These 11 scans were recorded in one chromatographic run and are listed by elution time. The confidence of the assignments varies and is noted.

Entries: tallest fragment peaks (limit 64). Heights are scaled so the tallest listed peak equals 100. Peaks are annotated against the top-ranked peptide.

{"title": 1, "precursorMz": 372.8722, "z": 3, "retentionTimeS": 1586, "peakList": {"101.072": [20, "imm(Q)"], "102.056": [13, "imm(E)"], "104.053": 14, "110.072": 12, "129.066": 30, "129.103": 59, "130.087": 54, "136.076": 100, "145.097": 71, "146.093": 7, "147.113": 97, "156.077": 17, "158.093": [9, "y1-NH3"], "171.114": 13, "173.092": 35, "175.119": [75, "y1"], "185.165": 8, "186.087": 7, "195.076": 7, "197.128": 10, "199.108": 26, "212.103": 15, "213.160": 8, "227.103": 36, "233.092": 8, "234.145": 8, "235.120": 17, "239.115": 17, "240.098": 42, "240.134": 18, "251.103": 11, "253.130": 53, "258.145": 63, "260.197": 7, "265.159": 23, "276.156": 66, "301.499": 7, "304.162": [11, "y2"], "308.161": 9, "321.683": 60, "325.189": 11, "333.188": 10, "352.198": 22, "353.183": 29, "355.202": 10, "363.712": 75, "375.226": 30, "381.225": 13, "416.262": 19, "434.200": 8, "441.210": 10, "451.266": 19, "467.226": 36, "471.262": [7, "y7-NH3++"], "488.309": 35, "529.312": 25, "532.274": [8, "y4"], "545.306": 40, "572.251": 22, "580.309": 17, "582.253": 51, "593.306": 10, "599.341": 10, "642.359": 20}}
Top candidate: TGQIK[+57.0215]EVER - very weak, 30%

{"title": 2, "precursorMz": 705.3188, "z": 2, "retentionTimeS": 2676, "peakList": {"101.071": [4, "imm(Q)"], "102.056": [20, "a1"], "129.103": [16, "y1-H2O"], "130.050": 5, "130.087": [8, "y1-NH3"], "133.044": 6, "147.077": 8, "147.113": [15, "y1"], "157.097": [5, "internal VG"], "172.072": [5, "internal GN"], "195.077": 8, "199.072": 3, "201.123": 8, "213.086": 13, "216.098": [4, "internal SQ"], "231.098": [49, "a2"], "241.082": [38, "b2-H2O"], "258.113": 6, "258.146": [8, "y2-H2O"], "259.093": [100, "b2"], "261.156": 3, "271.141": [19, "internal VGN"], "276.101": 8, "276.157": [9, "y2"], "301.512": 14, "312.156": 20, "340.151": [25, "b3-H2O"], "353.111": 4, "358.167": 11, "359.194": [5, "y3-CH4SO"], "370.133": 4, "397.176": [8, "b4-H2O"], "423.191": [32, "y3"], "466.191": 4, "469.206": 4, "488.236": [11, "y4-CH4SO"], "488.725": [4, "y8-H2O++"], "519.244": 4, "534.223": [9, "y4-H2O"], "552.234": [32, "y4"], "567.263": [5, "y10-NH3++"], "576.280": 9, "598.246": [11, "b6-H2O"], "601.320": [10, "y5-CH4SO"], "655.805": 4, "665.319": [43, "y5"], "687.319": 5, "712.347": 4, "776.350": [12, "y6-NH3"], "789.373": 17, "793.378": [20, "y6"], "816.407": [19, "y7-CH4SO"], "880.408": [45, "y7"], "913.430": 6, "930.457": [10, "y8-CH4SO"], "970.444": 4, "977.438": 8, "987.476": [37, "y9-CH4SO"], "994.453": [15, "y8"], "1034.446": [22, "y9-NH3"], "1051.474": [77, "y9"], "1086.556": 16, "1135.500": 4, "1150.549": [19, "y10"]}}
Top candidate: EEVGNSQLEM[+15.9949]EK at M+1 - very strong, 99%

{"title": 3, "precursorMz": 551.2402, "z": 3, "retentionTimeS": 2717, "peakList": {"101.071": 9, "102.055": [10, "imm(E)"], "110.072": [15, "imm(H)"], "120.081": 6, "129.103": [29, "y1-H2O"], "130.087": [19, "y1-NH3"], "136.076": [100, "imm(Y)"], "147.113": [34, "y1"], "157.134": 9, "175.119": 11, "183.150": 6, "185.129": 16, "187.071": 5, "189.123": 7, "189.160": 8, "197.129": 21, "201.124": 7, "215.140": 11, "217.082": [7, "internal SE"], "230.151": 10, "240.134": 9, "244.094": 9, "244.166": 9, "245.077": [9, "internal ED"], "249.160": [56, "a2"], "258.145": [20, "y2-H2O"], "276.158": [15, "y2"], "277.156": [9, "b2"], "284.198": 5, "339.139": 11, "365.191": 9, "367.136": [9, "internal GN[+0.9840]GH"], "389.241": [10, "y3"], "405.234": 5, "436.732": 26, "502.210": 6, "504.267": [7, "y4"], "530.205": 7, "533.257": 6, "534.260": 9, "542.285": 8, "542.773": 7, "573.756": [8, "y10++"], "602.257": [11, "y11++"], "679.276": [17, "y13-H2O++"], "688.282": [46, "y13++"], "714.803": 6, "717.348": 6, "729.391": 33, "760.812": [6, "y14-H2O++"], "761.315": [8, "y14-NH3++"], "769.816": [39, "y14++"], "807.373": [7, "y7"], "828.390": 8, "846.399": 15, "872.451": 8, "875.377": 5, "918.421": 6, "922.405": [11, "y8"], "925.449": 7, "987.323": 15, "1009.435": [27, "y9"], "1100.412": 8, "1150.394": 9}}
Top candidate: LYGN[+0.9840]GHSDSSEDIEK - strong, 95%

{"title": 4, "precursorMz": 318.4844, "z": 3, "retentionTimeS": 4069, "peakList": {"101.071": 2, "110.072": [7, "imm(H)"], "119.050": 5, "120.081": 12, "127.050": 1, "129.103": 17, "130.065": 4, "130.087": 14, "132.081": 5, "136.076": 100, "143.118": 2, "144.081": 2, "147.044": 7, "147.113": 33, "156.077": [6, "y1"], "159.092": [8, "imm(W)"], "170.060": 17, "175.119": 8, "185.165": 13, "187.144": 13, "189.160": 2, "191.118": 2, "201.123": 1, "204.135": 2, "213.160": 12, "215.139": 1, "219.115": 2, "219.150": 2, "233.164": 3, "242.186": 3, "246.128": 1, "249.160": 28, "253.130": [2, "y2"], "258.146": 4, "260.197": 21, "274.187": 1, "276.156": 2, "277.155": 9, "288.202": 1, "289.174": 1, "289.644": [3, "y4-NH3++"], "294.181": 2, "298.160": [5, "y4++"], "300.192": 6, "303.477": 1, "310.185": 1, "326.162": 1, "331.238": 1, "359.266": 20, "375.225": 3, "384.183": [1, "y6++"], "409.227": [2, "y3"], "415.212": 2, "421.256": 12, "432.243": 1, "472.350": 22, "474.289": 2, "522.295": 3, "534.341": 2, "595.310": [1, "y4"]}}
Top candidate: WGDWRPH - strong, 85%

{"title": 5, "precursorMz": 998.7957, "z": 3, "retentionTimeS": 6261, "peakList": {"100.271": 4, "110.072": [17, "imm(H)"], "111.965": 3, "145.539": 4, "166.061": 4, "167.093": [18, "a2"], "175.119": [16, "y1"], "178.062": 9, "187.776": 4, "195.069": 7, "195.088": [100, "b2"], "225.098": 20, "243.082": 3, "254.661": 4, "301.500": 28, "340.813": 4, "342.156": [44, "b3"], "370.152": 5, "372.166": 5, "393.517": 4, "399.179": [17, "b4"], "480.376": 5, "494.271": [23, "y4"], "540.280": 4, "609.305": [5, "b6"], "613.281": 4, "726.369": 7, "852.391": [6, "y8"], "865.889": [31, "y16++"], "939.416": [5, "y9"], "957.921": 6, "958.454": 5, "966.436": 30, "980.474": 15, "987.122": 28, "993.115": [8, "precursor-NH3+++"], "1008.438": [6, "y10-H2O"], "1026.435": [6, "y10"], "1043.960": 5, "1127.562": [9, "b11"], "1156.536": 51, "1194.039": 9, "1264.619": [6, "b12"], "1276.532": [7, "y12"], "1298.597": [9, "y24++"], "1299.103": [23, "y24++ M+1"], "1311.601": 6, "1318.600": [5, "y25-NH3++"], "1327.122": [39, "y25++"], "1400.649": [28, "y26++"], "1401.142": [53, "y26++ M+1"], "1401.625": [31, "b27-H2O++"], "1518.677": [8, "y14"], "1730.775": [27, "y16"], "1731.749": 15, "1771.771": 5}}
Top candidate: GHFGPINSVAFHPDGK[+57.0215]SYSSGGEDGYVR - weak, 40%

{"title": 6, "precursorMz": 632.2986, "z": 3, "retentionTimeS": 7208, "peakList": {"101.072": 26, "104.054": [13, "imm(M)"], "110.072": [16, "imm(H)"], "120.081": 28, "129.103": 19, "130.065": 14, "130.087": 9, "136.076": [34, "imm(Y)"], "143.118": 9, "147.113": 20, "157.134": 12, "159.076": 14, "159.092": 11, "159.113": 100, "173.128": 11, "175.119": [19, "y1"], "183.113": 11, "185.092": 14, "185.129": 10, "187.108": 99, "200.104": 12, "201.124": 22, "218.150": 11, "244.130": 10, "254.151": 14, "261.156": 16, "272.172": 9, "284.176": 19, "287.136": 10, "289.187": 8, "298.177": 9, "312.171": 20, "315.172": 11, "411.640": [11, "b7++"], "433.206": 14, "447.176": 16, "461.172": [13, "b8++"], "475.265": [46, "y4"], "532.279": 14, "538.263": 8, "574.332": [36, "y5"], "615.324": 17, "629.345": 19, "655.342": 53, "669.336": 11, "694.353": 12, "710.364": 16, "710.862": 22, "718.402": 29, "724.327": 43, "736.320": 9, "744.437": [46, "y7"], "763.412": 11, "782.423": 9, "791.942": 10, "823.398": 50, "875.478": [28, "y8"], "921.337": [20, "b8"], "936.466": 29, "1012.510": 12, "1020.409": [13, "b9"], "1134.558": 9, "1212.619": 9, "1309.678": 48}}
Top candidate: YM[+15.9949]N[+0.9840]GHSDVVMGLVSVNR - moderate, 80%

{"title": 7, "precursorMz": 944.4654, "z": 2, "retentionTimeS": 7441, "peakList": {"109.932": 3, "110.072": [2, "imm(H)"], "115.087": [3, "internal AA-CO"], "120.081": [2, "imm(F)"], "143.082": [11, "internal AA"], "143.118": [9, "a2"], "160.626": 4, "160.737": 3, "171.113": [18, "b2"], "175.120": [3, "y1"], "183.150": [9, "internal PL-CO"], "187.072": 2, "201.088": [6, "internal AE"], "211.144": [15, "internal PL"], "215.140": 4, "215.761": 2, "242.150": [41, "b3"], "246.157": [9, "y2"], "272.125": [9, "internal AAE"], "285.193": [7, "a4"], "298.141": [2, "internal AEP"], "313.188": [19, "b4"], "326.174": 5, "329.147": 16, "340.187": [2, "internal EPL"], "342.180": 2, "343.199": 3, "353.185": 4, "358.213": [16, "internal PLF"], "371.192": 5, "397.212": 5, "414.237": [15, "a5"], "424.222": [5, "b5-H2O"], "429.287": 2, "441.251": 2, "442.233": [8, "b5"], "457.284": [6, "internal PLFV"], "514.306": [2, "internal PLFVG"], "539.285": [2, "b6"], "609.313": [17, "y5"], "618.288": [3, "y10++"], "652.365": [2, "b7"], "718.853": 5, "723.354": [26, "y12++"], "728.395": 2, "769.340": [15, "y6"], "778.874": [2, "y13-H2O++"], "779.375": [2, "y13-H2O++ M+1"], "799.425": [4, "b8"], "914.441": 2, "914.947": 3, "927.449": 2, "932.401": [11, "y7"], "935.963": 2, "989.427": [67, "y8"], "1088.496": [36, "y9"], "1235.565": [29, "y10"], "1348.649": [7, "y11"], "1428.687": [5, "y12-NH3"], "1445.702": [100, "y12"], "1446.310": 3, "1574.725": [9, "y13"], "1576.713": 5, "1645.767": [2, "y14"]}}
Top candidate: GIAAEPLFVGYC[+57.0215]PHEAR at M+1 - very strong, 99%

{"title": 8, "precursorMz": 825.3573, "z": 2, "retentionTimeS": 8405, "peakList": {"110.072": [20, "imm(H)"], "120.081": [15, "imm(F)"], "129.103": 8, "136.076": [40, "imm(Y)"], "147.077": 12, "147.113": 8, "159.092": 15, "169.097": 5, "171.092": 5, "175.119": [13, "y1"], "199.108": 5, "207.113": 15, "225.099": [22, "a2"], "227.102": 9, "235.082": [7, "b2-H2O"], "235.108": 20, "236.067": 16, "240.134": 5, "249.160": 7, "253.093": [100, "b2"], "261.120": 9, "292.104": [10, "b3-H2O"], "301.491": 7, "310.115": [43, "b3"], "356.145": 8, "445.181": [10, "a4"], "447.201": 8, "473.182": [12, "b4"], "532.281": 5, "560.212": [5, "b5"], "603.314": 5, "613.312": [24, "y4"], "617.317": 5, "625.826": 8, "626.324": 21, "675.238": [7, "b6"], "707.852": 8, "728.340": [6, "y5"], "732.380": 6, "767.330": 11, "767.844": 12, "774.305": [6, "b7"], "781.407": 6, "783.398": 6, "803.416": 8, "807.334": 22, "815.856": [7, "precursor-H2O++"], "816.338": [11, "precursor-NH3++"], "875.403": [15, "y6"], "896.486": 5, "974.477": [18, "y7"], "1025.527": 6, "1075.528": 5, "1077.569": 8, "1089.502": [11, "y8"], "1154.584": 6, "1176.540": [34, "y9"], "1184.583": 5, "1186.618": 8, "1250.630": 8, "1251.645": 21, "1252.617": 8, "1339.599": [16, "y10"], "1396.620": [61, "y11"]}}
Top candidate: DHGYSDVFDQYFR at M+1 - very strong, 99%

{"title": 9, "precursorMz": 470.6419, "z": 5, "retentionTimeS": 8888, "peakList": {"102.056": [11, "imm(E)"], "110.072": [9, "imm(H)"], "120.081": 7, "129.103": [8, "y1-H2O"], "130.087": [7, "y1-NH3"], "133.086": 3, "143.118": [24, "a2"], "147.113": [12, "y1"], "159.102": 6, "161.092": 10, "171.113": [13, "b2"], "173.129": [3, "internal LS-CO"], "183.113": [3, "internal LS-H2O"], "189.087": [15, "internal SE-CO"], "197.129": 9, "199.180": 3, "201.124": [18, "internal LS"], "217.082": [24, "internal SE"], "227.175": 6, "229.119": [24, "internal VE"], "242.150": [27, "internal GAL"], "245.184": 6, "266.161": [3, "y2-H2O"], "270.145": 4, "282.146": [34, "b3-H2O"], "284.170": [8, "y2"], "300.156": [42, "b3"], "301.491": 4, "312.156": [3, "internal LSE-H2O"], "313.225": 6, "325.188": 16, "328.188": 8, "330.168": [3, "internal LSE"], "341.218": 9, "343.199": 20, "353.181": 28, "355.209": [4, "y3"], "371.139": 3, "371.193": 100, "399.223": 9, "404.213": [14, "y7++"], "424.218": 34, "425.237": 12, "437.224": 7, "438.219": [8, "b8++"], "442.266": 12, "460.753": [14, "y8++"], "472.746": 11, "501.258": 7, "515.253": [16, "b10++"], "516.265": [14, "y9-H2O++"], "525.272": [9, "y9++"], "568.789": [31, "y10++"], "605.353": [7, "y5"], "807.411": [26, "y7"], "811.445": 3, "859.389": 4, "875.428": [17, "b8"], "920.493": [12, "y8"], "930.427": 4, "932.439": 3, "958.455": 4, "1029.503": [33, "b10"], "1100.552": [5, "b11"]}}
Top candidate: AVEHLD[-18.0106]DLPGALSELSDLHAHK - weak, 40%; alternatively AVEHLDD[-18.0106]LPGALSELSDLHAHK - weak, 40%; alternatively AVE[-18.0106]HLDDLPGALSELSDLHAHK - very weak, 5%

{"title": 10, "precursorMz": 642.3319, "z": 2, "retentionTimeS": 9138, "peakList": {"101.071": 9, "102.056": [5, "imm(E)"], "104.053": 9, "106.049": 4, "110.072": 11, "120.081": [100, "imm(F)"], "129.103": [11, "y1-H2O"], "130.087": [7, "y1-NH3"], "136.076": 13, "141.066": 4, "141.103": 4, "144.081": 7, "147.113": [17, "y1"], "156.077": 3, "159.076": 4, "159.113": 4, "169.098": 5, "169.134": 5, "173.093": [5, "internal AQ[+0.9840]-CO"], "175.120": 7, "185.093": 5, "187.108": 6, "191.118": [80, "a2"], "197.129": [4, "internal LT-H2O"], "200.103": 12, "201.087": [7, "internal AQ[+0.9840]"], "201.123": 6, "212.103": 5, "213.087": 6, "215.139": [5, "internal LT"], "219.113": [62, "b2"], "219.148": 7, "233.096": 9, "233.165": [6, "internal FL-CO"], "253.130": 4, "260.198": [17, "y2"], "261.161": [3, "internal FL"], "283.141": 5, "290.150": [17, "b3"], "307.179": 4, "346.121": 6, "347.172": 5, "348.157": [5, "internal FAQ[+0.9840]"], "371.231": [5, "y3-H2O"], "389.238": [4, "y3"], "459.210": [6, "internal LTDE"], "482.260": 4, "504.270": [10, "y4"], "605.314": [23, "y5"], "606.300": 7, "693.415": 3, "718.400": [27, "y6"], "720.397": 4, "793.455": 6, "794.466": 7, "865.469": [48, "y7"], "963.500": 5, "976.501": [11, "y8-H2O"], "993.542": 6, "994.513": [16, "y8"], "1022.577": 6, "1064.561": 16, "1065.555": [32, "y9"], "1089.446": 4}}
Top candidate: AFAQ[+0.9840]FLTDEIK - strong, 95%

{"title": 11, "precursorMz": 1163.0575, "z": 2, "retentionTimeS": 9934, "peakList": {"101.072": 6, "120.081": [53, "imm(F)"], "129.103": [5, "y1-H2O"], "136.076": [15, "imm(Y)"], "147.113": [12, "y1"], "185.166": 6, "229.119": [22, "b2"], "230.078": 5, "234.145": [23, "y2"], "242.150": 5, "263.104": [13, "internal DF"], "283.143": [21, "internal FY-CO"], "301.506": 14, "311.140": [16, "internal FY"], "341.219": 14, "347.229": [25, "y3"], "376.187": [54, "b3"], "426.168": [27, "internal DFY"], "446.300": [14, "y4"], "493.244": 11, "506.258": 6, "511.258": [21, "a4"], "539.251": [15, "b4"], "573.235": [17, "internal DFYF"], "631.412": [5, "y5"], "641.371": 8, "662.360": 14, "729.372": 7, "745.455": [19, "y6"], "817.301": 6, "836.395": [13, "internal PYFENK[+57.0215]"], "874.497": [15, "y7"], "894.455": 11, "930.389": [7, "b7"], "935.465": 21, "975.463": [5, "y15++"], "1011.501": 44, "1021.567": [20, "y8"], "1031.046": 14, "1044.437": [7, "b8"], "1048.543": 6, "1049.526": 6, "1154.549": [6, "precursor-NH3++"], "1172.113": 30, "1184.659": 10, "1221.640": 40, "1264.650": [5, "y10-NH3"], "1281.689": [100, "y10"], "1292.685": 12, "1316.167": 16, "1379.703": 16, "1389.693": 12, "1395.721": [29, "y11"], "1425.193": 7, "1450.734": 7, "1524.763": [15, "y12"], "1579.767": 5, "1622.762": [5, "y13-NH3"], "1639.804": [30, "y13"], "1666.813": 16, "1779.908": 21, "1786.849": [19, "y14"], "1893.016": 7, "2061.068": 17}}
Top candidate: IDFYFDENPYFENK[+57.0215]VLSK - strong, 90%

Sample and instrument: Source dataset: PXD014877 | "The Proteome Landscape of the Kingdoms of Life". Sample details: organism: Gallus gallus; fraction: high-pH fraction 7. Digested with trypsin. Spectra were recorded on Q Exactive using HCD fragmentation.